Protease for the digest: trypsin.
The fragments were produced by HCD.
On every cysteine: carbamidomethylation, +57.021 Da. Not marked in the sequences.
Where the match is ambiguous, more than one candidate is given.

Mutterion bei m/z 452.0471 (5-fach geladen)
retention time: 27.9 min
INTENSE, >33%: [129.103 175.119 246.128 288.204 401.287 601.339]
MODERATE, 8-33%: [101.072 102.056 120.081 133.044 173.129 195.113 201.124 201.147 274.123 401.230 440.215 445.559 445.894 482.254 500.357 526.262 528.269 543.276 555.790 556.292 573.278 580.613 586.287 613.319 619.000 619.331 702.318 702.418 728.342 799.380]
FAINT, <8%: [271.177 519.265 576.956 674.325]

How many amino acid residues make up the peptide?
Peptide length = 19 residues.

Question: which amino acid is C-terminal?
Arginine (R).

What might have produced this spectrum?
CIKPNDAKQPGRFDEVLIR (prob. 0.99)

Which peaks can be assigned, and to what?
y1 175.119
y2 288.204
y3 401.287
y3++ 201.147
y4 500.357
y10++ 601.339
y10+++ 401.230
y16+++ 619.000
b2 274.123
b5 613.319
b6 728.342
b7 799.380
b9++ 528.269
b14+++ 543.276
b15+++ 586.287
y2-NH3 271.177
b9-H2O++ 519.265
a1 133.044
a2 246.128
internal PNDAK 526.262
internal PGRFD 573.278
internal PGRFDE 702.318
Q immonium 101.072
E immonium 102.056
F immonium 120.081
y16+++ isotope 619.331

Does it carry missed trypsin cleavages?
Missed cleavages: 2; C-terminal to K8 and R12.